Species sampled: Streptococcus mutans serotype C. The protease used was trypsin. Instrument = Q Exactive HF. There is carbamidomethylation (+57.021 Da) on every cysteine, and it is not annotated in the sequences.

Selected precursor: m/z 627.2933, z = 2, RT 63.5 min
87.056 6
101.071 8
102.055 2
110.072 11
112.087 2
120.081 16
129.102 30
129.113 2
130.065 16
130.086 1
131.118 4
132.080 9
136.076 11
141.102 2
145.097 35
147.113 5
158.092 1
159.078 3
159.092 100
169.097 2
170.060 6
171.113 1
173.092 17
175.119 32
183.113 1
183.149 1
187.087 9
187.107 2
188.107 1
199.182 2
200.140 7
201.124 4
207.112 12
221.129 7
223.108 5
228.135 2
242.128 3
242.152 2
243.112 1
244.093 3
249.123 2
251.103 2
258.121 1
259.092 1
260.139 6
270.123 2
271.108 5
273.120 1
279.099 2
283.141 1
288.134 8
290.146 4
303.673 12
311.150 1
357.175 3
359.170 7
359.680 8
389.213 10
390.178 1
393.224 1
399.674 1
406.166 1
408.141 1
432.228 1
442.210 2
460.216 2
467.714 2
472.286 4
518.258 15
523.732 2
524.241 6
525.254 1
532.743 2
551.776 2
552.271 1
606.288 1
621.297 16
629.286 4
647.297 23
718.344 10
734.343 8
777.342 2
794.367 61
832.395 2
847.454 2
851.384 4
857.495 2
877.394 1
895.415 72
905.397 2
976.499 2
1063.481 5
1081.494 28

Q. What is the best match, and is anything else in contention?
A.
1. TAWTFEEVDR - 0.99

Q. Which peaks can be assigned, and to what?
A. 175.119 y1 | 290.146 y2 | 389.213 y3 | 518.258 y4 | 647.297 y5 | 794.367 y6 | 895.415 y7 | 1081.494 y8 | 173.092 b2 | 359.170 b3 | 460.216 b4 | 158.092 y1-NH3 | 273.120 y2-NH3 | 629.286 y5-H2O | 777.342 y6-NH3 | 877.394 y7-H2O | 1063.481 y8-H2O | 532.743 y8-NH3++ | 442.210 b4-H2O | 145.097 a2 | 221.129 int. TF-CO | 249.123 int. TF | 258.121 int. AW | 259.092 int. EE | 260.139 int. WT-CO | 270.123 int. WT-H2O | 288.134 int. WT | 102.055 imm E | 112.087 imm R-NH3 | 120.081 imm F | 129.113 imm R | 159.092 imm W